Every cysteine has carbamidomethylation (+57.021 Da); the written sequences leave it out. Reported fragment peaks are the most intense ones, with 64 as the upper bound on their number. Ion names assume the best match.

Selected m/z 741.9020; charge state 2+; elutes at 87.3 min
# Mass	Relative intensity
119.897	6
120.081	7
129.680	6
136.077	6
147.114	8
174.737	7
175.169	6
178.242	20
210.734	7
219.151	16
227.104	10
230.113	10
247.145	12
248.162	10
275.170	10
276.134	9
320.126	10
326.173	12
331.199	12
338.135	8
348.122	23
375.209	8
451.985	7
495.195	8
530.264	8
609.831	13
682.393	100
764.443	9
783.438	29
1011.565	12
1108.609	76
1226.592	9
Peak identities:
- y1 +K, 147.11
- y2 +Q, 275.17
- y7, 682.39
- y8 +T, 783.44
- y10 +EV, 1011.57
- y11 +P, 1108.61
- b2 +VF, 247.15
- b3 +Q, 375.21
- y12-H2O 2+, 609.83
- a2, 219.15
- int(PE), 227.10
- int(FQ), 276.13
- int(PEV), 326.17
- F immonium, 120.08
Suggested sequence: VFQPEVTPPGGVQK (confidence 99%)
Mods: none
Molecular formula: C68H107N17O20
Calculated mass: 1481.7878 Da
Precursor error: +1.1 ppm
Share of listed intensity explained: 65%
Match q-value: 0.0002
Species: Caenorhabditis elegans
Measured neutral mass: 1481.789 Da
Order taken from the database: V1-F2, E5-V6, P8-V12

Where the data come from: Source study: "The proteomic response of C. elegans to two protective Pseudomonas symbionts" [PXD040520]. Organism(s): Caenorhabditis elegans. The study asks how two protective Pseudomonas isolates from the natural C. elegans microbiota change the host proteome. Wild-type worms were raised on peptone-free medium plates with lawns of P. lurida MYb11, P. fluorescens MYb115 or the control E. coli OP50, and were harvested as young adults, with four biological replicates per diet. Experimental condition: material: whole body; genotype: wild type; treatment: Pseudomonas lurida MYb11; time: 12 h post L4 (young adult); medium: peptone-free medium plates. Peptides were generated by digestion with trypsin. The measurements used Orbitrap Fusion Lumos as the mass spectrometer and HCD for fragmentation.